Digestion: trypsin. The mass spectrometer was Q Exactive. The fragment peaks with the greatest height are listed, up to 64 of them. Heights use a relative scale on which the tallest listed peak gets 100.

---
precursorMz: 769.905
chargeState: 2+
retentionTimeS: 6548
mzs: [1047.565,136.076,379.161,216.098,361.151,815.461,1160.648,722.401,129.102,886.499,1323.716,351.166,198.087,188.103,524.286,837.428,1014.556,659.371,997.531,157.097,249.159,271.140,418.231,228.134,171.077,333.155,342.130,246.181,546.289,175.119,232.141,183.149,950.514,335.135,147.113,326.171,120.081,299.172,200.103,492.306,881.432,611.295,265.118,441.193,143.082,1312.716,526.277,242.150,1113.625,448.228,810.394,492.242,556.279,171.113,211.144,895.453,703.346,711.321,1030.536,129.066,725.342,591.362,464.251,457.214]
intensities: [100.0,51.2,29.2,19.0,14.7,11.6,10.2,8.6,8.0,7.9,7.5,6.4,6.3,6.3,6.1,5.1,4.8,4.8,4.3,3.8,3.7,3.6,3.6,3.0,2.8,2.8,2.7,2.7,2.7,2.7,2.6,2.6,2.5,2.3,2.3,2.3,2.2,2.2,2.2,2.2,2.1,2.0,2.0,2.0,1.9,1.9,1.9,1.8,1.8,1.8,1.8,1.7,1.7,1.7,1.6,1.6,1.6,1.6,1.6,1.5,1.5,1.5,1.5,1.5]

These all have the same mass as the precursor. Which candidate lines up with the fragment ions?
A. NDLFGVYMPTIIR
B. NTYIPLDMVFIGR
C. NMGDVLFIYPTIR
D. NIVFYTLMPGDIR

Result: B, NTYIPLDMVFIGR.

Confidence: near certain
Labelled peaks: 120.081 is F immonium | 136.076 is Y immonium | 171.113 is internal IG | 175.119 is y(1) | 183.149 is internal IP-CO | 188.103 is a(2) | 198.087 is b(2)-H2O | 211.144 is internal IP | 216.098 is b(2) | 232.141 is y(2) | 265.118 is internal TY | 326.171 is internal PLD | 351.166 is a(3) | 361.151 is b(3)-H2O | 379.161 is b(3) | 457.214 is internal PLDM | 464.251 is a(4) | 492.242 is b(4) | 524.286 is y(9)^2 | 556.279 is internal PLDMV | 591.362 is y(5) | 703.346 is internal PLDMVF | 722.401 is y(6) | 837.428 is y(7) | 950.514 is y(8) | 1030.536 is y(9)-NH3 | 1047.565 is y(9) | 1160.648 is y(10) | 1323.716 is y(11)